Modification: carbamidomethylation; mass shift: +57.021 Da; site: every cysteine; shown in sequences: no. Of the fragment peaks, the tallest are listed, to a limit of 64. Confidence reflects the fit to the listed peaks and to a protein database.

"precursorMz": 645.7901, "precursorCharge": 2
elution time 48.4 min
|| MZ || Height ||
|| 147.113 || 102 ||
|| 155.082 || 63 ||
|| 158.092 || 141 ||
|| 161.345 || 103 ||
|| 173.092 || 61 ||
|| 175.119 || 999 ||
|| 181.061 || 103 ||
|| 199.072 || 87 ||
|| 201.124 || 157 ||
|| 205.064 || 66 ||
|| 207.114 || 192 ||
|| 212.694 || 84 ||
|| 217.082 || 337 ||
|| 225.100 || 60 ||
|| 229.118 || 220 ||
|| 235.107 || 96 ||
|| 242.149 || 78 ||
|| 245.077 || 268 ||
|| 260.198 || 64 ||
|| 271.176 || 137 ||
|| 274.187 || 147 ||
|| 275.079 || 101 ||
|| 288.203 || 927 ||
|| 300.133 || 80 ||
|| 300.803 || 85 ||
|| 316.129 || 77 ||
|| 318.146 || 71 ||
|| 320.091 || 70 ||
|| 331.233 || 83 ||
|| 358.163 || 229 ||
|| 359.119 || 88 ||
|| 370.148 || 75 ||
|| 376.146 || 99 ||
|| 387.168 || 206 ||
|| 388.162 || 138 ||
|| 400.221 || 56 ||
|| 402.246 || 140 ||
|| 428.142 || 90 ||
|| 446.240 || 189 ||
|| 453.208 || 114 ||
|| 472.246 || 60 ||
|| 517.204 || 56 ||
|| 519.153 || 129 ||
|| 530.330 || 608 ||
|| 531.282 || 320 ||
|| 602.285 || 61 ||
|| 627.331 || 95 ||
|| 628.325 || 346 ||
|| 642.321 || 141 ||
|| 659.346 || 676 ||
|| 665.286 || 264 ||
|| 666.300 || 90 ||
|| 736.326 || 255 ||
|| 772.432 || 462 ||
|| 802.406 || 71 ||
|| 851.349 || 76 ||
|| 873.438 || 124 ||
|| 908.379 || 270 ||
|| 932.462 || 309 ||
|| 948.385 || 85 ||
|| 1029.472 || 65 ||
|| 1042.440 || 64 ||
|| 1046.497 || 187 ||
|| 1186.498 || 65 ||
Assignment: DENCLQEQVR
Confidence in the match: 0.99
Also possible: none
Theoretical neutral mass: 1289.5670 Da
Bonds covered: 7 of 9
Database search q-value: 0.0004
From protein: Fibrinogen-like protein 1 (Fgl1, Q5M8C6)
Residues: 25-34
Protein's organism: Rattus norvegicus
Peptide ends: one end was not made by the enzyme
Order taken from the database: D1-E2, Q6-E7
Fragment matches: 175.119 y1, 659.346 y5, 772.432 y6, 217.082 a2, 932.462 y7, 245.077 b2, 1046.497 y8, 274.187 y2, 158.092 y1-NH3, 642.321 y5-NH3, 402.246 y3, 388.162 NCL internal, 519.153 b4, 359.119 b3, 1029.472 y8-NH3, 517.204 ENCL internal

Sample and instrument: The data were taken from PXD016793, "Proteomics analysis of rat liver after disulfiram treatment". Sample species: Rattus norvegicus. Sample conditions: strain: Sprague-Dawley; material: liver; treatment: none (standard diet alone); dose: 0 mg/kg body weight; medium: standard diet; time: 12 weeks. The proteins were cleaved with trypsin. These are HCD spectra acquired on Q Exactive.